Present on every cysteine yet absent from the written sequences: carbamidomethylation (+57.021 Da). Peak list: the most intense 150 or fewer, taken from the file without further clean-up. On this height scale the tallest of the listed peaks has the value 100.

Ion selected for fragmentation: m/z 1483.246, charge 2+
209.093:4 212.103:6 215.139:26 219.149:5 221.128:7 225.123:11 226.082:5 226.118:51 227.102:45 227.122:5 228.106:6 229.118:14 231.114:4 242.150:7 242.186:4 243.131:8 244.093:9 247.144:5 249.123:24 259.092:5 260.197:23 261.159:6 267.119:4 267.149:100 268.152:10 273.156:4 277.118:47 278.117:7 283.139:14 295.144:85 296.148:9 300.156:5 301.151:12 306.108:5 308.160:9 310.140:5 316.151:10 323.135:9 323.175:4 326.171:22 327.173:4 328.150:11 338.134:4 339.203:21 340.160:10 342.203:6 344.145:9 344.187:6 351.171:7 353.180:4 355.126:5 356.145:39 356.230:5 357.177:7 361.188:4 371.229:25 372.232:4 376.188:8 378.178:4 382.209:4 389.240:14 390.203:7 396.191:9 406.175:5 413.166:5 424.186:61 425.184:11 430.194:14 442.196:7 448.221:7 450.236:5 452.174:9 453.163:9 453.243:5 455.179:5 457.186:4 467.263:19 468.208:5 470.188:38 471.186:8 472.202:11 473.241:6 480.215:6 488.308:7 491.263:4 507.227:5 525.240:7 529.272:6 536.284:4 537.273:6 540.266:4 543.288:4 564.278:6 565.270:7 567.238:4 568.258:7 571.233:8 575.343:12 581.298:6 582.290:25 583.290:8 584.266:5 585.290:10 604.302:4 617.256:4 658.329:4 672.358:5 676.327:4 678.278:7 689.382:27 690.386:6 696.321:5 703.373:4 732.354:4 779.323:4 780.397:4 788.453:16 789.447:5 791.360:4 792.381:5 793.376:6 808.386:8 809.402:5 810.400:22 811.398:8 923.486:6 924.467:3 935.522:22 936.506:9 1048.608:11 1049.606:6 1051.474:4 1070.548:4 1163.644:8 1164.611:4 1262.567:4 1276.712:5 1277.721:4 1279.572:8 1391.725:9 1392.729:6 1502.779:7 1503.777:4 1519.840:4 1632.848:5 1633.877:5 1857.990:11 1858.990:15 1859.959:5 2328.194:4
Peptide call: FFEITPEENPQLQ(+0.98)DLDIFVNSVEIK, probability 0.55 / FFEITPEENPQLQDLDIFVNSVEIK with an M+1 precursor, probability 0.35 / FFEITPEENPQ(+0.98)LQDLDIFVNSVEIK, probability 0.05
Measured neutral mass: 2964.477 Da
Marked peaks (best match):
260.197 y2
389.240 y3
488.308 y4
575.343 y5
689.382 y6
788.453 y7
935.522 y8
1048.608 y9
1163.644 y10
1276.712 y11
1391.725 y12
1633.877 y14
1858.990 y16
2328.194 y20
295.144 b2
424.186 b3
537.273 b4
242.186 y2-H2O
371.229 y3-H2O
672.358 y6-NH3
1502.779 y13-H2O
406.175 b3-H2O
267.149 a2
396.191 a3
283.139 int(VNS-H2O)
301.151 int(VNS)
310.140 int(TPE-H2O)
316.151 int(SVE)
328.150 int(TPE)
338.134 int(PEE-H2O)
339.203 int(PQL)
340.160 int(NPQ)
342.203 int(LDI)
344.145 int(DLD)
356.145 int(PEE)
361.188 int(FVN)
376.188 int(DIF)
390.203 int(FEI)
430.194 int(NSVE)
448.221 int(FVNS)
453.243 int(NPQL)
470.188 int(PEEN)
567.238 int(PEENP)
268.152 a2 isotope
296.148 b2 isotope
372.232 y3-H2O isotope
690.386 y6 isotope
1049.606 y9 isotope
1277.721 y11 isotope
1392.729 y12 isotope
1503.777 y13-H2O isotope

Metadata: Protease: trypsin. Peptides were fragmented with HCD.